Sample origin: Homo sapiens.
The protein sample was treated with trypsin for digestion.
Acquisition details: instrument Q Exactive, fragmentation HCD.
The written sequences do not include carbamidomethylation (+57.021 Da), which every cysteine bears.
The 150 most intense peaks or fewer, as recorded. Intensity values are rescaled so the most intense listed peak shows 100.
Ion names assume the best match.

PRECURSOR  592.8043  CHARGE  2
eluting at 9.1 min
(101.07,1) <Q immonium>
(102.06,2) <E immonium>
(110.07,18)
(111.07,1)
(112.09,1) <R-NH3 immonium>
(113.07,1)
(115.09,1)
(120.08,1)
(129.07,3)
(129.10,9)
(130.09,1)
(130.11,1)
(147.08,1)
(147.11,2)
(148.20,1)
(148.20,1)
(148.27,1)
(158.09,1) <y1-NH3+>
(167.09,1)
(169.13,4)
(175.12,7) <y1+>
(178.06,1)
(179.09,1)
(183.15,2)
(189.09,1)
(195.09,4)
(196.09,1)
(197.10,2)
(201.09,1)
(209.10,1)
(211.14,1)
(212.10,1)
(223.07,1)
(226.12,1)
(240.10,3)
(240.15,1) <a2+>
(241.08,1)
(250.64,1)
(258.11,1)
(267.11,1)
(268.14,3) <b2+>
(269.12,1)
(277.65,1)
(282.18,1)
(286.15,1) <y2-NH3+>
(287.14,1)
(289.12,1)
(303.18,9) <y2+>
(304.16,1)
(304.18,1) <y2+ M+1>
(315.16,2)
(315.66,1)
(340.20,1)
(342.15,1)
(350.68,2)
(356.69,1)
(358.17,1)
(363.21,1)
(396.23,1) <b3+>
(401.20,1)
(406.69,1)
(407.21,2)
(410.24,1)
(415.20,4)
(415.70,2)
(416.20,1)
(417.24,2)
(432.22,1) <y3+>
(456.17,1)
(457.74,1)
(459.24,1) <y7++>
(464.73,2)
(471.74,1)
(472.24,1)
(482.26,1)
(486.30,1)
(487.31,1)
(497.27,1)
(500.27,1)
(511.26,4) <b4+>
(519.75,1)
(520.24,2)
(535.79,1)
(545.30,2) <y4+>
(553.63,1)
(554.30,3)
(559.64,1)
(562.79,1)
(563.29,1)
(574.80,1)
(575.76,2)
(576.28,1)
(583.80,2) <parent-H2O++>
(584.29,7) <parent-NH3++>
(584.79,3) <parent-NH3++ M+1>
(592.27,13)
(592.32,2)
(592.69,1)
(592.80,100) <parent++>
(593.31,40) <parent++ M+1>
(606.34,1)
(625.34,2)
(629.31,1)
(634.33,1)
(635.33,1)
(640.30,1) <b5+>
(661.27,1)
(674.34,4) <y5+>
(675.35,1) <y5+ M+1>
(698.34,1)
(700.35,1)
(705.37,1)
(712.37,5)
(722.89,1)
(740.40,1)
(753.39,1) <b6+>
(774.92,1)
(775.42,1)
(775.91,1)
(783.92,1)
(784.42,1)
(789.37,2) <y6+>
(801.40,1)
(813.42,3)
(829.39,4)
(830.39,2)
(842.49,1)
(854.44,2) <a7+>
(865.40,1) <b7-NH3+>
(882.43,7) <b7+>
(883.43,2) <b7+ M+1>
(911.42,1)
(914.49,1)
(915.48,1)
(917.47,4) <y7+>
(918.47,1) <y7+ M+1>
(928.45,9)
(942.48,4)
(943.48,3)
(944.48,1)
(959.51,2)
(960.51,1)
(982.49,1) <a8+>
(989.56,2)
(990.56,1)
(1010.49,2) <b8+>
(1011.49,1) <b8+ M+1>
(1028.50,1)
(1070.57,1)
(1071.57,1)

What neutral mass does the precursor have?
1183.594 Da, from (m/z − 1.00728) × 2.

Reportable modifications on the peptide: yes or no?
Yes, the peptide bears cyclisation to pyroglutamate on the N-terminus.

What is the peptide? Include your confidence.
#1 [Gln->pyro-Glu]-QRKDELEQR, 99%
Probable second peptide in the scan: EQDTSAHLER (2+), giving b2+ 258.11, y2+ 304.16, y3+ 417.24, y4+ 554.30, y5+ 625.34, y6+ 712.37, y7+ 813.42, y8+ 928.45